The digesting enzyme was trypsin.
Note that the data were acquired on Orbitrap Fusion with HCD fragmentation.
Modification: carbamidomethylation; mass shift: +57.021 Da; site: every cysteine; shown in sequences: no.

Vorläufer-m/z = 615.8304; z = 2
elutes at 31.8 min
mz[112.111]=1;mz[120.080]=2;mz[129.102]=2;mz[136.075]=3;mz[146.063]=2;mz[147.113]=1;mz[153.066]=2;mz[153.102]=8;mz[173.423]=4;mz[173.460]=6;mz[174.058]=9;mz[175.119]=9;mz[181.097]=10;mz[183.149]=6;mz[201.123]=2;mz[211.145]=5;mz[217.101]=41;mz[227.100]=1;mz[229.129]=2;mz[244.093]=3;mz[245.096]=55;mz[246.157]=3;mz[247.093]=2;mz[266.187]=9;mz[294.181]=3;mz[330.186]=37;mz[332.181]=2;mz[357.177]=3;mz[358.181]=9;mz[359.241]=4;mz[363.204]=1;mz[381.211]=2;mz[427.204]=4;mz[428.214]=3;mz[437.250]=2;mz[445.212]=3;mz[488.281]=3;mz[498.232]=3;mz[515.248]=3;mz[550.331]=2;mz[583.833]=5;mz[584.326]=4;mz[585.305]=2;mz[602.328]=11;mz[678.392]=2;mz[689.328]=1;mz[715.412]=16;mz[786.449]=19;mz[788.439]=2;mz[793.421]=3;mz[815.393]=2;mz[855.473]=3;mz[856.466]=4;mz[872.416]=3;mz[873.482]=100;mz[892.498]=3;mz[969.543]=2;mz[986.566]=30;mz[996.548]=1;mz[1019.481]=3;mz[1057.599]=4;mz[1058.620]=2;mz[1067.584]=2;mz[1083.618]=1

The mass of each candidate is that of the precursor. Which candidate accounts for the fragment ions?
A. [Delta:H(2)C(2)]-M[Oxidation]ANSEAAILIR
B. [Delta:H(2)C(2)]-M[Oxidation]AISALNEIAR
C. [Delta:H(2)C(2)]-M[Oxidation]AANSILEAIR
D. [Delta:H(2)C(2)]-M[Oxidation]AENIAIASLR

[Delta:H(2)C(2)]-M[Oxidation]AISALNEIAR, labeled B. Matched b and y ion counts: 5 for A, 15 for B, 8 for C and 5 for D.

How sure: fairly high
Assignments: 175.119: y1; 246.157: y2; 359.241: y3; 488.281: y4; 602.328: y5; 715.412: y6; 786.449: y7; 873.482: y8; 986.566: y9; 1057.599: y10; 174.058: b1; 245.096: b2; 358.181: b3; 445.212: b4; 872.416: b8; 229.129: y2-NH3; 585.305: y5-NH3; 855.473: y8-H2O; 969.543: y9-NH3; 181.097: b2-CH4SO; 294.181: b3-CH4SO; 381.211: b4-CH4SO; 427.204: b4-H2O; 146.063: a1; 217.101: a2; 330.186: a3; 583.833: parent-CH4SO^2; 201.123: internal IS; 244.093: internal NE; 357.177: internal LNE; 428.214: internal ALNE